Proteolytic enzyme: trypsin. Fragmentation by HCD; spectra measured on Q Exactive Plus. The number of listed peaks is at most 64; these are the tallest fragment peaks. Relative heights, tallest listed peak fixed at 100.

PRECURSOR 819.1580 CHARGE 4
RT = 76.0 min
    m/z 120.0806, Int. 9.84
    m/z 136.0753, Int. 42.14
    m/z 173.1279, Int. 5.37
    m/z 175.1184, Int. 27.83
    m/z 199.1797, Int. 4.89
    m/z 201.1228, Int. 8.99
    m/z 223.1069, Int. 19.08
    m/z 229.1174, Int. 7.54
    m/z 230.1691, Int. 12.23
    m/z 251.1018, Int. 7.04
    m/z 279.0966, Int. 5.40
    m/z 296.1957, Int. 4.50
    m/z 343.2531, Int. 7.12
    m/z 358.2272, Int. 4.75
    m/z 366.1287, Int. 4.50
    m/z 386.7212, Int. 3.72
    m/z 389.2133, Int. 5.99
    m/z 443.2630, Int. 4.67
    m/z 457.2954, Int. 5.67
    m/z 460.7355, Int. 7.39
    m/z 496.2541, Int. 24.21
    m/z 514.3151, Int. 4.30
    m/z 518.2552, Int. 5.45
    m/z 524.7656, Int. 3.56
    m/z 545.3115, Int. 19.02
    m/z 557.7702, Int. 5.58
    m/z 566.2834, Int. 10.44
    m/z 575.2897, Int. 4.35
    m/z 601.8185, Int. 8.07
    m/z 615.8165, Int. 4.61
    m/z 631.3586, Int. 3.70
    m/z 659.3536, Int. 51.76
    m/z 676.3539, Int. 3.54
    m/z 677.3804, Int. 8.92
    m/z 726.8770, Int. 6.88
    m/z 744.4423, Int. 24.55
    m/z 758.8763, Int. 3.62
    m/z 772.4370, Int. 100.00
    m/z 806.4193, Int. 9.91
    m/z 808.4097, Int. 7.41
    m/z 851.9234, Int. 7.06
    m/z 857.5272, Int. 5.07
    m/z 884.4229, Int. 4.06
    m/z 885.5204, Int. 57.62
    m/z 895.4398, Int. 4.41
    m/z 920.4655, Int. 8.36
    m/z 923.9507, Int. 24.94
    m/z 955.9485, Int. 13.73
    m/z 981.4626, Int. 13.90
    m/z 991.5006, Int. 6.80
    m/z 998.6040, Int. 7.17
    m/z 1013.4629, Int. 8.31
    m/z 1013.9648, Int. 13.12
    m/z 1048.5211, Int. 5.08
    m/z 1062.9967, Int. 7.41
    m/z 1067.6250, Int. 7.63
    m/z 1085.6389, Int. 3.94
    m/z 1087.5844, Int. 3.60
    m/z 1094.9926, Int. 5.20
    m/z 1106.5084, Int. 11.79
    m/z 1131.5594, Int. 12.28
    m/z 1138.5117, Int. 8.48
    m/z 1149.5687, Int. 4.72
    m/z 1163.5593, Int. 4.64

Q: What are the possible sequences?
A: [TMT6plex]-LSDGGLLLSYDGSSYTTYM[Oxidation]K[TMT6plex]EEVDR (99%)

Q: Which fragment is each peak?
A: 772.4370 (b6); 885.5204 (b7); 659.3536 (b5); 136.0753 (Y immonium); 175.1184 (y1); 923.9507 (y14-CH4SO^2); 744.4423 (a6); 223.1069 (internal SY-CO); 545.3115 (b3); 981.4626 (y15-CH4SO^2); 955.9485 (y14^2); 1013.9648 (y15^2 isotope); 230.1691 (cleaved tag); 1106.5084 (y17-CH4SO^2); 201.1228 (internal LS); 1138.5117 (y17^2); 1013.4629 (y15^2); 1067.6250 (b9-H2O); 229.1174 (internal EV); 1062.9967 (y16-CH4SO^2); 998.6040 (b8); 343.2531 (b1); 251.1018 (internal SY); 726.8770 (y10-CH4SO^2); 389.2133 (y3); 518.2552 (y4); 279.0966 (internal YD); 173.1279 (internal LS-CO); 1094.9926 (y16^2); 857.5272 (a7); 366.1287 (internal SYD); 1085.6389 (b9); 631.3586 (a5); 758.8763 (y10^2); 1087.5844 (y7-CH4SO)

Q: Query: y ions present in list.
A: y1, y3, y4, y10, y14, y15, y16 and y17.

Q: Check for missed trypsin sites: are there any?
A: missed=1; after K20.

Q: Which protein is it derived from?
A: Acetyl-CoA carboxylase 1 (Acaca, Q5SWU9), residues 708 to 732.

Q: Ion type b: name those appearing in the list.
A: b1, b3, b5, b6, b7, b8 and b9.